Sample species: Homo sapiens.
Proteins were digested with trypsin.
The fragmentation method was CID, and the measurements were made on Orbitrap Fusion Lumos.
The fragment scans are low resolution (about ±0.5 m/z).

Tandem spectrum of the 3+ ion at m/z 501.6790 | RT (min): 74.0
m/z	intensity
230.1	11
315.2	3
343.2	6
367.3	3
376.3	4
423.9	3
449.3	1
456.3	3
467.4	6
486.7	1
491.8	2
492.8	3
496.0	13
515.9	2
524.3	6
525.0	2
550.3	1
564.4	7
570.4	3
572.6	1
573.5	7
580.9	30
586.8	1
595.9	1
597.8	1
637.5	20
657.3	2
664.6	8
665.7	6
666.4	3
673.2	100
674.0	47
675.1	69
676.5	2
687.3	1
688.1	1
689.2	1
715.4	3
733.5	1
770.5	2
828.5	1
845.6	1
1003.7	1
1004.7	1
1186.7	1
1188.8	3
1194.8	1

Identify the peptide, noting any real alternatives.
(tmt)-ILNSLK(tmt)K(tmt)
Assignment confidence: high
Alternative assignments: (tmt)-IINSIK(tmt)K(tmt) (very low)

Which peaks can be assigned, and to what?
376.3 y(1)+, 367.3 y(2)++, 423.9 y(3)++, 467.4 y(4)++, 524.3 y(5)++, 580.9 y(6)++, 343.2 b(1)+, 456.3 b(2)+, 570.4 b(3)+, 564.4 b(6)++, 715.4 y(2)-H2O+, 315.2 a(1)+, 496.0 p-H2O+++

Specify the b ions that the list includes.
b1, b2, b3 and b6.

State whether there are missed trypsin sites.
1 found, after K6.